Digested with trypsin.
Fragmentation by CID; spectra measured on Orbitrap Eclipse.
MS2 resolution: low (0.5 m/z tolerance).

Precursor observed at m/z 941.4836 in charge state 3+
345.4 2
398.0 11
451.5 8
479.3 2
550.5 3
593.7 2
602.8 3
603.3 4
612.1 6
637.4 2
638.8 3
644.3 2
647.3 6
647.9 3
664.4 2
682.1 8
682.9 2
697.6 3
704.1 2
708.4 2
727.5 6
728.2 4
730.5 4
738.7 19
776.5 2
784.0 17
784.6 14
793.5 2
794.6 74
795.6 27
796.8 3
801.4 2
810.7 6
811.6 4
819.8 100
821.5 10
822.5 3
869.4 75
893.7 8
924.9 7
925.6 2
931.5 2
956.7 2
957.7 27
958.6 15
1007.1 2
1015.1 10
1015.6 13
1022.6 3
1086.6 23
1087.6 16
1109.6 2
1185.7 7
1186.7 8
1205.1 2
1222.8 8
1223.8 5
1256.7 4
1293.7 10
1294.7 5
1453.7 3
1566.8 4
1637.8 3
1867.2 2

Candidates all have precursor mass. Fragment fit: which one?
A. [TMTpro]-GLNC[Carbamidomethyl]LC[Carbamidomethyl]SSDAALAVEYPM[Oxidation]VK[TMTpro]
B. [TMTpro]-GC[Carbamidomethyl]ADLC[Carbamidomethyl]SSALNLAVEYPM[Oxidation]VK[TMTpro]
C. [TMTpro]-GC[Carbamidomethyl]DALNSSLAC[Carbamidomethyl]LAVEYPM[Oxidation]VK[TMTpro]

C ([TMTpro]-GC[Carbamidomethyl]DALNSSLAC[Carbamidomethyl]LAVEYPM[Oxidation]VK[TMTpro]).

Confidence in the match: 99%
Fragment annotation: 451.5 = y1, 550.5 = y2, 697.6 = y3, 794.6 = y4, 398.0 = y4²⁺, 957.7 = y5, 479.3 = y5²⁺, 1086.6 = y6, 1185.7 = y7, 593.7 = y7²⁺, 1256.7 = y8, 637.4 = b3, 708.4 = b4, 821.5 = b5, 1022.6 = b7, 1109.6 = b8, 1222.8 = b9, 1293.7 = b10, 1453.7 = b11, 727.5 = b11²⁺, 1566.8 = b12, 784.0 = b12²⁺, 1637.8 = b13, 819.8 = b13²⁺, 869.4 = b14²⁺, 1015.1 = b16²⁺, 1186.7 = b19²⁺, 810.7 = b13-H2O²⁺, 795.6 = y4 iso1, 822.5 = b5 iso1, 958.6 = y5 iso1, 1087.6 = y6 iso1, 1223.8 = b9 iso1, 1294.7 = b10 iso1